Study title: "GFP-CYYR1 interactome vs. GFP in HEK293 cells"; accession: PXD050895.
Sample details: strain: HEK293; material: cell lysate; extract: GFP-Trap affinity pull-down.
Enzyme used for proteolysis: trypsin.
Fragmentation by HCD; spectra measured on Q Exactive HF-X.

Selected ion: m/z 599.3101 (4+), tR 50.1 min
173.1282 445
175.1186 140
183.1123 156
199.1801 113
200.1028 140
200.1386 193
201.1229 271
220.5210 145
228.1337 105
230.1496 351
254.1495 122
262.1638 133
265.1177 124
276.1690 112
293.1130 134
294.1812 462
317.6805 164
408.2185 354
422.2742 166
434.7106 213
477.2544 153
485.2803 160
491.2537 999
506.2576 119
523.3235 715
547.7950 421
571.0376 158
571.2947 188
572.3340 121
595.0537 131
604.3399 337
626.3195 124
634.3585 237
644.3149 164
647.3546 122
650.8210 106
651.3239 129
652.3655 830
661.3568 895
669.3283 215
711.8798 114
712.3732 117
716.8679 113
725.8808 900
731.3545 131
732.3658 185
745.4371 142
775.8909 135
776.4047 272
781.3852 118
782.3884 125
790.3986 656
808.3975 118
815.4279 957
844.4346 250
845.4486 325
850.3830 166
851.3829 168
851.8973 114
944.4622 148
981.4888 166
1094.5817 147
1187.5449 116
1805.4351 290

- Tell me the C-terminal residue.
  K = lysine.

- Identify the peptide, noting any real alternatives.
  LSAKEDSIHILNEEYETKFK
Confidence: high, 99%
Competing matches: -

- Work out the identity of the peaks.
  294.18 -> y2, 422.27 -> y3, 523.32 -> y4, 262.16 -> y4(2+), 652.37 -> y5, 815.43 -> y6, 408.22 -> y6(2+), 944.46 -> y7, 1187.54 -> y9, 650.82 -> y10(2+), 775.89 -> y12(2+), 571.04 -> y19(4+), 201.12 -> b2, 644.31 -> b6, 731.35 -> b7, 844.43 -> b8, 981.49 -> b9, 491.25 -> b9(2+), 1094.58 -> b10, 547.80 -> b10(2+), 604.34 -> b11(2+), 661.36 -> b12(2+), 725.88 -> b13(2+), 790.40 -> b14(2+), 276.17 -> y2-H2O, 634.36 -> y5-H2O, 317.68 -> y5-H2O(2+), 183.11 -> b2-H2O, 254.15 -> b3-H2O, 626.32 -> b6-H2O, 716.87 -> b13-H2O(2+), 781.39 -> b14-H2O(2+), 173.13 -> a2, 595.05 -> prec-NH3(4+), 200.14 -> int. AK, 228.13 -> int. LN, 230.15 -> int. TK, 265.12 -> int. EY-CO, 293.11 -> int. EY, 506.26 -> int. ETKF, 651.32 -> y10(2+) 13C